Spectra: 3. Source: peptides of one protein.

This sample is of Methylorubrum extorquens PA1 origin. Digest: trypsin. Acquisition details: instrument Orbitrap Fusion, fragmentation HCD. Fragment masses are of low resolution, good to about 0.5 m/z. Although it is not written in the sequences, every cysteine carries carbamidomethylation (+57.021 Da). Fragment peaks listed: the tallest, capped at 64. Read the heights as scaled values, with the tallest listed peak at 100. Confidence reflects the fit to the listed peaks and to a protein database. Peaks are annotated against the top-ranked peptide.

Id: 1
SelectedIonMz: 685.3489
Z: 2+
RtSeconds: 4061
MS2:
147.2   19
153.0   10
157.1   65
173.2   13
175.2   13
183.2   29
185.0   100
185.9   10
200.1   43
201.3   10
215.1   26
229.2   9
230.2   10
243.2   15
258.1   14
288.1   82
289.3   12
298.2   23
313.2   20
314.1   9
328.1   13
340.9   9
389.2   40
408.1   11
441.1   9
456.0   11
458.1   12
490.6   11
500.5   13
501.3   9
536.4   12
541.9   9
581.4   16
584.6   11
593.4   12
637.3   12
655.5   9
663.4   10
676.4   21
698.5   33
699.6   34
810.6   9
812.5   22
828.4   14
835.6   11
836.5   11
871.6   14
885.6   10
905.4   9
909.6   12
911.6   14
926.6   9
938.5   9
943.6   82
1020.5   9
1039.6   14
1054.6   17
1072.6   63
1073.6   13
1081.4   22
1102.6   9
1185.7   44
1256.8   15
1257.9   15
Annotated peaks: 147.2 is y(1)+, 157.1 is a(2)+, 185.0 is b(2)+, 298.2 is b(3)+, 389.2 is y(3)+, 536.4 is y(4)+, 593.4 is y(9)++, 676.4 is precursor-H2O++, 699.6 is y(5)+, 828.4 is y(6)+, 943.6 is y(7)+, 1054.6 is y(8)-H2O+, 1072.6 is y(8)+, 1073.6 is y(8)+ M+1, 1185.7 is y(9)+, 1256.8 is y(10)+
Assignment: IALEDEYFIEK - secure

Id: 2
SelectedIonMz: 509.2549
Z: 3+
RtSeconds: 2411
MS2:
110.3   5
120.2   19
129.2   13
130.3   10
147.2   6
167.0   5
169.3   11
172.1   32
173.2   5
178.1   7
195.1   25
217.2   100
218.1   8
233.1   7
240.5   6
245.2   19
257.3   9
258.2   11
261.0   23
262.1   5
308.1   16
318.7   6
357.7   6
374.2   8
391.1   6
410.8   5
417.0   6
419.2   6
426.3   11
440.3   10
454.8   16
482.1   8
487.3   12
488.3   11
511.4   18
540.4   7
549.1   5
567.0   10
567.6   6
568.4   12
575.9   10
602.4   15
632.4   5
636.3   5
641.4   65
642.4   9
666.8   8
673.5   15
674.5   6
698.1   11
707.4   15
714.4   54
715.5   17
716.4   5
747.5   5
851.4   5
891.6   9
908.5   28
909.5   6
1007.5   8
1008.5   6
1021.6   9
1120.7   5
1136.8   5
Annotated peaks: 110.3 is imm. H, 129.2 is y(1)-H2O+, 147.2 is y(1)+, 217.2 is a(2)+, 245.2 is b(2)+, 257.3 is y(2)-H2O+, 258.2 is y(2)-NH3+, 357.7 is y(6)++, 374.2 is y(3)+, 426.3 is y(7)++, 454.8 is y(8)++, 487.3 is b(4)-H2O+, 511.4 is y(9)++, 567.0 is y(10)-H2O++, 575.9 is y(10)++, 632.4 is y(11)-H2O++, 641.4 is y(11)++, 698.1 is y(12)++, 714.4 is y(6)+, 715.5 is y(6)+ M+1, 851.4 is y(7)+, 891.6 is b(8)-H2O+ or y(8)-NH3+, 908.5 is y(8)+, 1021.6 is y(9)+
Assignment: MLMEIGHPENVQK - secure

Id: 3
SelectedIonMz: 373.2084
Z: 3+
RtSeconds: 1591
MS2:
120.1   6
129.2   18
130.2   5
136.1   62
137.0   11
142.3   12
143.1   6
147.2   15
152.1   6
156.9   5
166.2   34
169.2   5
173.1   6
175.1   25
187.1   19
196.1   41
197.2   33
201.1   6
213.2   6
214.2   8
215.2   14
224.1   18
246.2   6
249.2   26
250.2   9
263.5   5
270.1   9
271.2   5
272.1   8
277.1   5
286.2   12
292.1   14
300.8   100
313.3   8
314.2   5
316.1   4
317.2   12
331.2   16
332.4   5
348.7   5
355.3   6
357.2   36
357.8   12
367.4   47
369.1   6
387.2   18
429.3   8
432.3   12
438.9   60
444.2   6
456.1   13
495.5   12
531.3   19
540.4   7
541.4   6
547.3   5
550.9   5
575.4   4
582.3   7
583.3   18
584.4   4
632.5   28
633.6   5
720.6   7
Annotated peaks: 136.1 is imm. Y, 166.2 is y(2)++, 175.1 is y(1)+, 214.2 is a(2)+, 300.8 is y(5)++, 313.3 is y(2)-H2O+, 331.2 is y(2)+, 357.2 is y(6)++, 367.4 is precursor-H2O+++, 387.2 is b(3)-H2O+, 429.3 is y(3)-NH3+, 438.9 is y(7)++, 495.5 is y(8)++, 575.4 is b(5)+
Assignment: QLYIGPDRR - secure

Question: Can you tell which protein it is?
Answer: Citrate synthase (gltA, A0A1S1NWJ6).

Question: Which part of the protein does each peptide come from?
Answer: MLMEIGHPENVQK (275-287), IALEDEYFIEK (346-356), QLYIGPDRR (412-420).

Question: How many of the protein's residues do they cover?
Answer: Together they cover 33 out of 429 residues (8%).